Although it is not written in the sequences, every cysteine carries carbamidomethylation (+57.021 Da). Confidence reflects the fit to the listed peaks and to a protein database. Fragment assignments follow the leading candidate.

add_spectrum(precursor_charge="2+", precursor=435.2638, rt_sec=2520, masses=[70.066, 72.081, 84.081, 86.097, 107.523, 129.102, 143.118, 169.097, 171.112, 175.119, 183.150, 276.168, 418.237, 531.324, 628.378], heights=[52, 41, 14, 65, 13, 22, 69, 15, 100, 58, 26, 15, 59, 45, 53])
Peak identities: {"175.119": "y1 +R", "276.168": "y2 +T", "418.237": "y4 +AA", "531.324": "y5 +L", "628.378": "y6 +P", "171.112": "b2 +GL", "143.118": "a2", "169.097": "int AP", "70.066": "imm P", "86.097": "imm L/I"}
Candidate: GLAPLAATR (prob. 0.99)
Mods: none; Molecular formula: C38H68N12O11; Explained intensity: 82%; Bond coverage: 6 of 8; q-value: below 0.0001; Observed mass: 868.513 Da

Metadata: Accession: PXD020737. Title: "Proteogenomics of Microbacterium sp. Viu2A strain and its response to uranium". Species: Microbacterium sp. The enzyme used for digestion was trypsin. The mass spectrometer used for acquisition was Q Exactive HF.